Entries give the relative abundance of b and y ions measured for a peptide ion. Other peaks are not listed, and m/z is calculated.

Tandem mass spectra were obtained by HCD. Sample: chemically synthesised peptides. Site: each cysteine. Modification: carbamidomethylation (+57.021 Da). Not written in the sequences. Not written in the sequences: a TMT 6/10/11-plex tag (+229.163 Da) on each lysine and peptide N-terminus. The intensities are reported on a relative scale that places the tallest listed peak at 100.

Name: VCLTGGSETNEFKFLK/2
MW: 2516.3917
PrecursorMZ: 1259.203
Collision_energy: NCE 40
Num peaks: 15
329.2386 88 b1
376.2757 96 y1
489.2693 100 b2
489.3598 48 y2
602.3533 48 b3
636.4282 28 y3
703.4010 36 b4
760.4225 18 b5
817.4440 15 b6
941.4927 22 b13++
993.6861 22 y4
1015.0269 12 b14++
1033.5186 14 b8
1140.7545 24 y5
1248.6091 15 b10

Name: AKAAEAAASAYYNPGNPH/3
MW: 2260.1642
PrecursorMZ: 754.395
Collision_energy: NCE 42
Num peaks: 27
156.0768 97 y1
253.1295 74 y2
301.2073 6 b1
329.7362 6 b2++
365.2548 10 b3++
367.1725 2 y3
400.7733 17 b4++
424.1939 3 y4
465.2946 76 b5++
500.8132 82 b6++
521.2466 14 y5
536.3318 100 b7++
571.8503 90 b8++
615.3663 87 b9++
650.8849 27 b10++
658.4652 10 b2
729.5023 8 b3
732.4166 8 b11++
800.5394 7 b4
813.9482 1 b12++
929.5820 15 b5
1000.6191 12 b6
1071.6562 10 b7
1142.6934 7 b8
1229.7255 7 b9
1300.7626 3 b10
1463.8258 1 b11

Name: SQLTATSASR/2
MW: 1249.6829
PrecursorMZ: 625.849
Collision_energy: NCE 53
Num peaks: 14
175.1190 62 y1
262.1510 12 y2
317.2022 51 b1
333.1881 6 y3
420.2201 11 y4
445.2608 100 b2
521.2678 4 y5
558.3448 45 b3
592.3049 9 y6
659.3926 30 b4
693.3526 5 y7
730.4297 11 b5
806.4366 3 y8
831.4774 2 b6

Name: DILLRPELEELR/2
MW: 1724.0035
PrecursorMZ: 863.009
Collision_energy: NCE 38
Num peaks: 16
175.1190 66 y1
288.2030 84 y2
345.1971 34 b1
417.2456 13 y3
458.2812 21 b2
571.3653 29 b3
654.8899 7 b9++
659.3723 24 y5
684.4493 14 b4
690.9141 100 y11++
719.4112 9 b10++
775.9532 7 b11++
840.5505 13 b5
885.4677 33 y7
1066.6458 12 b7
1308.7725 14 b9

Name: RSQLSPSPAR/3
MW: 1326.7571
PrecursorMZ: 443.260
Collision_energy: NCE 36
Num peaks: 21
175.1190 100 y1
193.6393 8 b1++
237.1553 10 b2++
264.1505 9 y5++
301.1846 18 b3++
343.2088 29 y3
357.7266 18 b4++
401.2426 36 b5++
430.2408 19 y4
449.7690 5 b6++
473.3033 16 b2
493.2850 73 b7++
527.2936 85 y5
541.8114 13 b8++
577.3300 20 b9++
601.3619 4 b3
614.3256 37 y6
727.4097 11 y7
801.4780 5 b5
942.5003 5 y9
985.5628 7 b7

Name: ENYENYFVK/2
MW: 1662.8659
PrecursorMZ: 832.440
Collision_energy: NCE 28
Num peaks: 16
359.2128 46 b1
376.2757 100 y1
473.2557 22 b2
475.3441 33 y2
622.4125 32 y3
636.3190 18 b3
765.3616 32 b4
785.4759 18 y4
879.4046 26 b5
899.5188 28 y5
1028.5614 14 y6
1042.4679 22 b6
1189.5364 23 b7
1191.6248 10 y7
1288.6047 30 b8
1305.6677 16 y8

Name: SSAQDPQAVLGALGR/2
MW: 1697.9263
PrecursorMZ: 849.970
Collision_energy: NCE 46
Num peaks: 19
175.1190 40 y1
232.1404 13 y2
317.2022 38 b1
345.2245 9 y3
404.2343 43 b2
416.2616 6 y4
473.2831 15 y5
475.2714 34 b3
491.2956 1 y10++
586.3671 11 y6
603.3300 29 b4
685.4355 5 y7
718.3569 100 b5
756.4727 6 y8
815.4097 4 b6
884.5312 2 y9
943.4683 7 b7
981.5840 61 y10
1014.5054 4 b8

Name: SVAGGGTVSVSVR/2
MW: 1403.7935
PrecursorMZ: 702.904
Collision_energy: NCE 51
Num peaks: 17
175.1190 100 y1
274.1874 10 y2
317.2022 92 b1
361.2194 9 y3
416.2707 43 b2
460.2878 6 y4
487.3078 31 b3
544.3292 22 b4
547.3198 6 y5
601.3507 26 b5
646.3882 3 y6
658.3721 46 b6
759.4199 33 b7
858.4882 5 b8
918.5003 3 y10
945.5203 4 b9
989.5374 3 y11